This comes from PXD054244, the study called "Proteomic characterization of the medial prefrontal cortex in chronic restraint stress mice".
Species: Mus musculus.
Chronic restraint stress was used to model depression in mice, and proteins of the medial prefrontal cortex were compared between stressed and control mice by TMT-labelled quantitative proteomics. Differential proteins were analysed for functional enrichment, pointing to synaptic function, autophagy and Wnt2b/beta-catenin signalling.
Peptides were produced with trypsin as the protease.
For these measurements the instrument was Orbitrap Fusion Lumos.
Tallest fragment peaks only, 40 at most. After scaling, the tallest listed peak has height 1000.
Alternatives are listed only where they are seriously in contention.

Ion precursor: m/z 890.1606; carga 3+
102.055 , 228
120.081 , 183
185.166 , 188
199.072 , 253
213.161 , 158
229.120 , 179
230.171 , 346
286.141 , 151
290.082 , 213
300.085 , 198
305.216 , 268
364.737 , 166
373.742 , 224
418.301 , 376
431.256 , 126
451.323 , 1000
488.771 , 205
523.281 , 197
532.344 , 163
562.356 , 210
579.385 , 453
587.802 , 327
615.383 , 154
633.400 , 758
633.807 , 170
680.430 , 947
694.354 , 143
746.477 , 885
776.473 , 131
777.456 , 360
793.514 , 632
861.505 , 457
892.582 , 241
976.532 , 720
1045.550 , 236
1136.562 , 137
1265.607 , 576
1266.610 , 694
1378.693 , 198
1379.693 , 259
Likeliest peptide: [+304.2071]-LGGTIDDC[+57.0215]ELVEGLVLTQK[+304.2071], 90%
Modifications: a TMTpro tag on the N-terminus, carbamidomethylation on C8 and a TMTpro tag on K19
Molecular formula: C104[13C]14H200N24[15N]4O38S
Cleavages seen: 13 of 18
From protein: T-complex protein 1 subunit delta (Cct4, P80315)
Order taken from the database: T4-I5, V11-L14
Fragment assignments:
102.055 , 228 <immonium E>
120.081 , 183 <?>
185.166 , 188 <internal LV-CO>
199.072 , 253 <?>
213.161 , 158 <internal LV>
229.120 , 179 <internal ID>
230.171 , 346 <?>
286.141 , 151 <internal VEG>
290.082 , 213 <internal C[+57.0215]E>
300.085 , 198 <?>
305.216 , 268 <intact tag>
364.737 , 166 <?>
373.742 , 224 <?>
418.301 , 376 <b1>
431.256 , 126 <?>
451.323 , 1000 <y1>
488.771 , 205 <?>
523.281 , 197 <?>
532.344 , 163 <b3>
562.356 , 210 <y2-NH3>
579.385 , 453 <y2>
587.802 , 327 <?>
615.383 , 154 <b4-H2O>
633.400 , 758 <?>
633.807 , 170 <?>
680.430 , 947 <y3>
694.354 , 143 <?>
746.477 , 885 <b5>
776.473 , 131 <?>
777.456 , 360 <?>
793.514 , 632 <y4>
861.505 , 457 <b6>
892.582 , 241 <y5>
976.532 , 720 <b7>
1045.550 , 236 <?>
1136.562 , 137 <b8>
1265.607 , 576 <b9>
1266.610 , 694 <b9 isotope>
1378.693 , 198 <b10>
1379.693 , 259 <b10 isotope>